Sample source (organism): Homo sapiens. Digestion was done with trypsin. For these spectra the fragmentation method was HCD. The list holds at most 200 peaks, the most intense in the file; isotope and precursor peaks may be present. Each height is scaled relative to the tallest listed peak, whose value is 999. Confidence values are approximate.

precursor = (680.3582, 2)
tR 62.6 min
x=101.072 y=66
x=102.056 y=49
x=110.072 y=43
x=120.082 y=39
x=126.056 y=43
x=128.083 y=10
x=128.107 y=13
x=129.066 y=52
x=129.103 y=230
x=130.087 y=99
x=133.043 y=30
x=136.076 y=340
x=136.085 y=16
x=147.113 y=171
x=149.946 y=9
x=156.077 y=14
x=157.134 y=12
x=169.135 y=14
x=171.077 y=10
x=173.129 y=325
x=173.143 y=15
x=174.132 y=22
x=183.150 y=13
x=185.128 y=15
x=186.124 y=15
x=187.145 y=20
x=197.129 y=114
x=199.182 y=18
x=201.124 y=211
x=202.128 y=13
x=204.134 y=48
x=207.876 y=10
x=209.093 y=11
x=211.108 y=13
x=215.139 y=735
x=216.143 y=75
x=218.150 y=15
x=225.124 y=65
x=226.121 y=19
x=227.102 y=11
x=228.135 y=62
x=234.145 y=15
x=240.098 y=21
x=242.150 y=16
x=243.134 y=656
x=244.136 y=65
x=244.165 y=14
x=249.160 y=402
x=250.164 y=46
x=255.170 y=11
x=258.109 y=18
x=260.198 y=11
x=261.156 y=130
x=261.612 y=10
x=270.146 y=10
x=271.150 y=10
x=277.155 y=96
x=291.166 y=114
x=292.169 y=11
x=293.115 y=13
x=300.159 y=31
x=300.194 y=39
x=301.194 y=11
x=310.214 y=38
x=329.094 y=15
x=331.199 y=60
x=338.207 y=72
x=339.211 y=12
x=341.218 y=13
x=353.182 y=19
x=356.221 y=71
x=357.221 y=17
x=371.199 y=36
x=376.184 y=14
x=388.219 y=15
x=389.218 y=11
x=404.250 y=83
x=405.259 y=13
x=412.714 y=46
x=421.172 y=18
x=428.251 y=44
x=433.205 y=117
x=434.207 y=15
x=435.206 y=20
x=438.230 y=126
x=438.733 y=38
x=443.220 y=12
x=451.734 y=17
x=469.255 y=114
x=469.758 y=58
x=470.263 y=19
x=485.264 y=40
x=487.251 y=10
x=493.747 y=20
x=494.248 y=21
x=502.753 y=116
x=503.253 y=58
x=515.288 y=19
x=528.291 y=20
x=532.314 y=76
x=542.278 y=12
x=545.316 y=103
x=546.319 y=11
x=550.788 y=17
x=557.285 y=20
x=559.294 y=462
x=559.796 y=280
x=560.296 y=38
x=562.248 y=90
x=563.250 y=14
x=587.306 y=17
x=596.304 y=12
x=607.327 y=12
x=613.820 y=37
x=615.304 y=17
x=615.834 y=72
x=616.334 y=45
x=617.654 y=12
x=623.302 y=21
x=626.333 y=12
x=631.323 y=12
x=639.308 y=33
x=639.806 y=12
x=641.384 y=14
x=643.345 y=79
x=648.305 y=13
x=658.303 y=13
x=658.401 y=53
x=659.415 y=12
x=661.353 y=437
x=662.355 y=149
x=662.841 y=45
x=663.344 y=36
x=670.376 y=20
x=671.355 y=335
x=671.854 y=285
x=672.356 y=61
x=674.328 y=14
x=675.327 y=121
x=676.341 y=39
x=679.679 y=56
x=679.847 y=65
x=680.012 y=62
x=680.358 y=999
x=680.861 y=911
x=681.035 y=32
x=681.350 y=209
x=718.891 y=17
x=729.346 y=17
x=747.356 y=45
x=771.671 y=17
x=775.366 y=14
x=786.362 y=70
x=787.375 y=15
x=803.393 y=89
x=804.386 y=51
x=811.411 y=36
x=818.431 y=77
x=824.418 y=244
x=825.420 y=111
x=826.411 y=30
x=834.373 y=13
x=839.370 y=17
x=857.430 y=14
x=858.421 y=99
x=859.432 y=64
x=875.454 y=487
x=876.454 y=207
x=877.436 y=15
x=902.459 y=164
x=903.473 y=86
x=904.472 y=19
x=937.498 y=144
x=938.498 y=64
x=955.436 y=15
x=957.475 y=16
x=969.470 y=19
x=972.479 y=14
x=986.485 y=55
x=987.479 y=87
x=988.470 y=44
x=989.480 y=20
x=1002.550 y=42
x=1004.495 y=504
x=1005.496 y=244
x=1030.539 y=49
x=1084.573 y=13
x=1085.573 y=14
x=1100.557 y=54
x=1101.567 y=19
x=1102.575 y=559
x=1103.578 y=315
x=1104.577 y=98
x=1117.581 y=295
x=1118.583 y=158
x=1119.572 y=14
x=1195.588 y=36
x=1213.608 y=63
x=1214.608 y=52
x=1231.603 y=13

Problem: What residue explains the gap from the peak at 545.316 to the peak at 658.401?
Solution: Spacing 113.085 -> leucine or isoleucine (L/I), residue mass 113.084.

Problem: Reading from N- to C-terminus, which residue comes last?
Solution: Lysine (K)

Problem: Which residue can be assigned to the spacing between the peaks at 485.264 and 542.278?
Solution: The interval measures 57.014 and matches glycine (G), residue mass 57.021.

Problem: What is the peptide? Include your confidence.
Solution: EIIEGC(cam)IRQNK 99%

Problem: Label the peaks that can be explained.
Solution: {"101.07": "imm. Q", "102.06": "a1", "129.10": "y1-18", "130.09": "y1-17", "133.04": "imm. C(cam)", "147.11": "y1", "215.14": "a2", "216.14": "a2 M+1", "225.12": "b2-18", "243.13": "b2", "244.14": "b2 M+1", "261.16": "y2", "338.21": "b3-18", "339.21": "b3-18 M+1", "356.22": "b3", "357.22": "b3 M+1", "438.23": "y7(2+)", "438.73": "y7(2+) M+1", "485.26": "b4", "493.75": "y8-18(2+)", "494.25": "y8-18(2+) M+1", "502.75": "y8(2+)", "503.25": "y8(2+) M+1", "528.29": "y4-17", "542.28": "b5", "545.32": "y4", "546.32": "y4 M+1", "559.29": "y9(2+)", "559.80": "y9(2+) M+1", "560.30": "y9(2+) M+2", "607.33": "y10-17(2+)", "615.83": "y10(2+)", "616.33": "y10(2+) M+1", "658.40": "y5", "671.36": "precursor-18(2+)", "671.85": "precursor-18(2+) M+1", "672.36": "precursor-18(2+) M+2", "680.36": "precursor(2+)", "680.86": "precursor(2+) M+1", "818.43": "y6", "858.42": "y7-17", "875.45": "y7", "876.45": "y7 M+1", "986.49": "y8-18", "1004.50": "y8", "1005.50": "y8 M+1", "1100.56": "y9-17", "1101.57": "y9-17 M+1", "1117.58": "y9", "1118.58": "y9 M+1", "1195.59": "b10-18", "1213.61": "b10", "1214.61": "b10 M+1"}

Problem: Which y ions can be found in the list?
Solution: y1, y2, y4, y5, y6, y7, y8, y9 and y10.

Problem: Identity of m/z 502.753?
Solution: Assignment for m/z 502.753: y8(2+), i.e. the last 8 residues (EGCIRQNK), charge 2+.

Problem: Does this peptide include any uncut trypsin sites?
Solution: 1 missed: after R8.

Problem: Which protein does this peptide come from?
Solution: Serine/threonine-protein kinase WNK3 (WNK3, Q9BYP7), residues 380 to 390 (other genes whose proteins hold it: 1).